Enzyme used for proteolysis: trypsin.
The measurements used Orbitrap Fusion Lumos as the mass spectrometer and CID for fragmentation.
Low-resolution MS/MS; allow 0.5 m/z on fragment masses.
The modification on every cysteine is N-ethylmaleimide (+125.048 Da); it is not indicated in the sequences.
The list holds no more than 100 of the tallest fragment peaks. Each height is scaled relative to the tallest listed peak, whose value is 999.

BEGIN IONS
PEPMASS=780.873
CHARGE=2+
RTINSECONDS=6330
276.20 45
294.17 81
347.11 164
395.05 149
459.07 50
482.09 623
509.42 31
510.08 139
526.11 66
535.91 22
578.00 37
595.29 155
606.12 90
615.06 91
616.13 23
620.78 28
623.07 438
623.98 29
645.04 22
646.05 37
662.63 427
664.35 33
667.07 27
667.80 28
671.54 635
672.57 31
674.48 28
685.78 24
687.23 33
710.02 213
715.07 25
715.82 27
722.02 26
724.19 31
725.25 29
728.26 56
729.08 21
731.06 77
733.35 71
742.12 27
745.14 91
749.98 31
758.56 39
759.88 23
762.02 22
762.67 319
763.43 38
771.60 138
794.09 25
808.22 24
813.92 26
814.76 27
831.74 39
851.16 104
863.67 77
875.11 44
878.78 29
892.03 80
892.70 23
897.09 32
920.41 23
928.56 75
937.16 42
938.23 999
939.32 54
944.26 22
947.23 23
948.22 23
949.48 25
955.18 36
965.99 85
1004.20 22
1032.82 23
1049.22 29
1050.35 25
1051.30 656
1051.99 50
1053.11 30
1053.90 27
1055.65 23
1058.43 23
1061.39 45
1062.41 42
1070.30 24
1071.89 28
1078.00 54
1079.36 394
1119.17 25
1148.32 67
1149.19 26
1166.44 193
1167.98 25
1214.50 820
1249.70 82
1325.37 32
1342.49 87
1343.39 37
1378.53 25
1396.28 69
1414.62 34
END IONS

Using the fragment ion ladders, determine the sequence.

The precursor at m/z 780.873 with charge 2+ has a neutral mass of 1559.731 Da.

From a start of water plus a proton (19.018), the y ions read from the C-terminal end:
y2 294.17: +275.15 = a gap (could be F + K/Q, or K/Q + M(+15.99), in either order)
y3 395.05: +100.88 = T
y4 482.09: +87.04 = S
y5 595.29: +113.20 = L/I
y6 710.02: +114.73 = D
y7 938.23: +228.21 = C(+125.05)
y8 1051.30: +113.07 = L/I
y9 1214.50: +163.20 = Y
y10 1342.49: +127.99 = K/Q
Interval from the last y ion to the full peptide (MH+): 218.25 = a gap (could be A + F, or A + M(+15.99), or M + S, in either order)

With a proton (1.007) as the starting point, the b ladder from the N-terminus reads:
b(n) 347.11: +346.10 = residues not identified by this step
b(n) 510.08: +162.97 = Y
b(n) 623.07: +112.99 = L/I
b(n) 851.16: +228.09 = C(+125.05)
b(n) 965.99: +114.83 = D
b(n) 1079.36: +113.37 = L/I
b(n) 1166.44: +87.08 = S
b(n) 1414.62: +248.18 = a gap (could be F + T, or M(+15.99) + T, in either order)
MH+ - H2O - last b ion: 128.11 = K/Q

Given the precursor mass, the b ion at 1414.62 and the y ion at 294.17 break bonds that are 147.04 apart: F

Result: {218.25}(K/Q)YLCDLSTF(K/Q), incomplete where a mass is shown. L is written for L/I.

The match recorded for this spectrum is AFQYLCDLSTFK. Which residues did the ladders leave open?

218.25: AF, 218.106 by calculation
Total: 1559.733 Da calculated, 1559.731 Da from the precursor.

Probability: 99%
Marked peaks: 294.17 -> y2, 347.11 -> b3, 395.05 -> y3, 482.09 -> y4, 510.08 -> b4, 595.29 -> y5, 606.12 -> b5-NH3, 623.07 -> b5, 623.98 -> b5 isotope, 662.63 -> y10-H2O++, 671.54 -> y10++, 710.02 -> y6, 745.14 -> y11++, 771.60 -> p-H2O++, 851.16 -> b6, 938.23 -> y7, 939.32 -> y7 isotope, 965.99 -> b7, 1051.30 -> y8, 1061.39 -> b8-H2O, 1079.36 -> b8, 1148.32 -> b9-H2O, 1149.19 -> b9-H2O isotope, 1166.44 -> b9, 1214.50 -> y9, 1342.49 -> y10, 1343.39 -> y10 isotope, 1414.62 -> b11